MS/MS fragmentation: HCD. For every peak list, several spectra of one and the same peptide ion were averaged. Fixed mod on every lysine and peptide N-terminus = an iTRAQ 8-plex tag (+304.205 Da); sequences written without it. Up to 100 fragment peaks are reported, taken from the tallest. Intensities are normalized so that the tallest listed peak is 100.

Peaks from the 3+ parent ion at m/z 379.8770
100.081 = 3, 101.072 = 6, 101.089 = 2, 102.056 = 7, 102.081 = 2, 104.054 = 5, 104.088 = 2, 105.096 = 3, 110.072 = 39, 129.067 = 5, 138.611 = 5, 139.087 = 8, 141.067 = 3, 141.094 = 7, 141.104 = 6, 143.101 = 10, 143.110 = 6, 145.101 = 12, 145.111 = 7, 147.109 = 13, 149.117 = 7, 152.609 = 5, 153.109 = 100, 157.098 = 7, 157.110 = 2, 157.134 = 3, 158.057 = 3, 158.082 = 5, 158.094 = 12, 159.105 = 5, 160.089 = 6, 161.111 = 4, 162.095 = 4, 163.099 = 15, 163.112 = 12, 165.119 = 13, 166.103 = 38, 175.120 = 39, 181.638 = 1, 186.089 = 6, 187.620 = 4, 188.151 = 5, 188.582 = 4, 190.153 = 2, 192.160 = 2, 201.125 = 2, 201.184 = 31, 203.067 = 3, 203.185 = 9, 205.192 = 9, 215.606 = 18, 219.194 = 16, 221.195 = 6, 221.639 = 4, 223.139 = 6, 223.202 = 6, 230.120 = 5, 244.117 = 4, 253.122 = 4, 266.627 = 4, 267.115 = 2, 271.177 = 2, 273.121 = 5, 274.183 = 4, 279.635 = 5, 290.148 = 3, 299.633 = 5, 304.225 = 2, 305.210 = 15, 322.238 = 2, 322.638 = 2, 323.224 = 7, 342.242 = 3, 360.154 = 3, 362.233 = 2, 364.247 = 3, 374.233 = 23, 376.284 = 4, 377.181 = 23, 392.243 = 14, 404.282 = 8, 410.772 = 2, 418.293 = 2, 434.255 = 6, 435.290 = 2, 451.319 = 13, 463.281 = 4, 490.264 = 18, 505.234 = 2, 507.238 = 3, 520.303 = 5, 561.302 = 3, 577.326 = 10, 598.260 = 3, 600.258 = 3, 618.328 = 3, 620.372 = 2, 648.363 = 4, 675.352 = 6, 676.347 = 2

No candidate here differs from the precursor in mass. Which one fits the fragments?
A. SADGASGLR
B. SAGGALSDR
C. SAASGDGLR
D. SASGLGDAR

Option B: SAGGALSDR. The number of matched b and y ions is 4 for A, 12 for B, 4 for C and 4 for D.

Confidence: firm
Interpreted peaks:
mz,ion
175.120,y1
377.181,y3
490.264,y4
305.210,cleaved tag
392.243,b1
158.094,y1-17
577.326,b4
675.352,y7
273.121,y2-17
520.303,b3
463.281,b2
648.363,b5
360.154,y3-17
290.148,y2
618.328,y6
364.247,a1
561.302,y5
620.372,a5
676.347,y7 M+1
157.110,y1-18
435.290,a2